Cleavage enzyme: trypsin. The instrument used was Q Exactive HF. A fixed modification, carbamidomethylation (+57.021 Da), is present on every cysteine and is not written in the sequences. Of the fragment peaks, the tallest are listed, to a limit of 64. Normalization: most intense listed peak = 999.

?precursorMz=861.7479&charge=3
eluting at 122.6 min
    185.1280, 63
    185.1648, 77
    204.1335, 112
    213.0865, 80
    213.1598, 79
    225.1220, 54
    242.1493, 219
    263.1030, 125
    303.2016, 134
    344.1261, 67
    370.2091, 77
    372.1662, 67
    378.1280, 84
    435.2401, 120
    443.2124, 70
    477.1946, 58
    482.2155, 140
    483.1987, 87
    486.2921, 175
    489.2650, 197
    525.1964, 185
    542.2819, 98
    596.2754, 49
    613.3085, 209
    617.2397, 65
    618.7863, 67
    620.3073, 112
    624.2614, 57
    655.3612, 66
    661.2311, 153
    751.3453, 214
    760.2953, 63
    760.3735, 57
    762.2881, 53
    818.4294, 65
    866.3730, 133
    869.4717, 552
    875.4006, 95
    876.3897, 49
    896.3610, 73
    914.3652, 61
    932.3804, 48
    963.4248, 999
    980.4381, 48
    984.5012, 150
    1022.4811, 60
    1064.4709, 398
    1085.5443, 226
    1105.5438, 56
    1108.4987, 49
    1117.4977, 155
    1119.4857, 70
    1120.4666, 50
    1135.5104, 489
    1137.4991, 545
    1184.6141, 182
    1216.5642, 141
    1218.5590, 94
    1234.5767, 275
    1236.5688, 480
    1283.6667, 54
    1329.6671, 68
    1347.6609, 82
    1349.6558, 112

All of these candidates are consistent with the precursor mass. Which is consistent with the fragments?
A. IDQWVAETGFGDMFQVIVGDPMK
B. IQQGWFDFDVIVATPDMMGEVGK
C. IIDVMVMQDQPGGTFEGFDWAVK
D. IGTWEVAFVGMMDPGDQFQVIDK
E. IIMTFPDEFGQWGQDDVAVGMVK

Candidate B. How many b and y ions does each candidate match? 0 for A, 20 for B, 0 for C, 0 for D and 1 for E.

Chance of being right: 99%
Matched peaks:
185.1648 internal-VI-CO
204.1335 y2
213.0865 internal-PD
213.1598 internal-VI
225.1220 b2-NH3
242.1493 b2
263.1030 internal-FD
303.2016 y3
344.1261 internal-PDM
370.2091 b3
372.1662 internal-QGW
378.1280 internal-DFD
477.1946 internal-DFDV
482.2155 y9 2+
489.2650 y5
525.1964 internal-FDFD
596.2754 b5-NH3
613.3085 b5
620.3073 y6
661.2311 internal-PDMMGE
751.3453 y7
760.3735 b6
866.3730 y8
875.4006 b7
963.4248 y9
1064.4709 y10
1117.4977 y11-H2O
1119.4857 b9-H2O
1120.4666 b9-NH3
1135.5104 y11
1137.4991 b9
1216.5642 y12-H2O
1218.5590 b10-H2O
1234.5767 y12
1236.5688 b10
1347.6609 y13
1349.6558 b11